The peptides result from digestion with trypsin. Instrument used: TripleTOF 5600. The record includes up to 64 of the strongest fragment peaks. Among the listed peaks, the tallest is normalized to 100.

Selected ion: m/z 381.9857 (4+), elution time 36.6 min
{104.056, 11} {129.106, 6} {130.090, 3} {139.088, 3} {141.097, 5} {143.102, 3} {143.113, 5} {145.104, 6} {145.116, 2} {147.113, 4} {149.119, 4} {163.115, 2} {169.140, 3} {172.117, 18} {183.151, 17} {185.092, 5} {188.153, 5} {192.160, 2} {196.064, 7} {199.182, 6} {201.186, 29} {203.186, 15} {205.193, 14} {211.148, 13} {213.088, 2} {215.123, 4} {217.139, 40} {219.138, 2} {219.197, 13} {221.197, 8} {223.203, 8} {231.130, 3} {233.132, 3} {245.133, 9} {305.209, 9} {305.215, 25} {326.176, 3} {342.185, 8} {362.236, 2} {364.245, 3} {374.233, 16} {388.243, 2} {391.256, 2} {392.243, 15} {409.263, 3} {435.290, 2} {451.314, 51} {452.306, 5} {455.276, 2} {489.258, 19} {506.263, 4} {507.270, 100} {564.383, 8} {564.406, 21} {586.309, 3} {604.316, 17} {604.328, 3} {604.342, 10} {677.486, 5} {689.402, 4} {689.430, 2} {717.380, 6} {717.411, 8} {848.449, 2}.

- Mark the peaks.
  y1 +K(+304.21) 451.314
y2 +L 564.406
y3 +L 677.486
b1 +(+304.21)-S 392.243
b2 +D 507.270
b3 +P 604.328
b4 +I 717.411
b5 +M 848.449
b2-H2O 489.258
b3-H2O 586.309
a1 364.245
PIM internal 342.185
immonium M 104.056

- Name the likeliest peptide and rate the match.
  (+304.21)-SDPIMLLK(+304.21), probability 0.99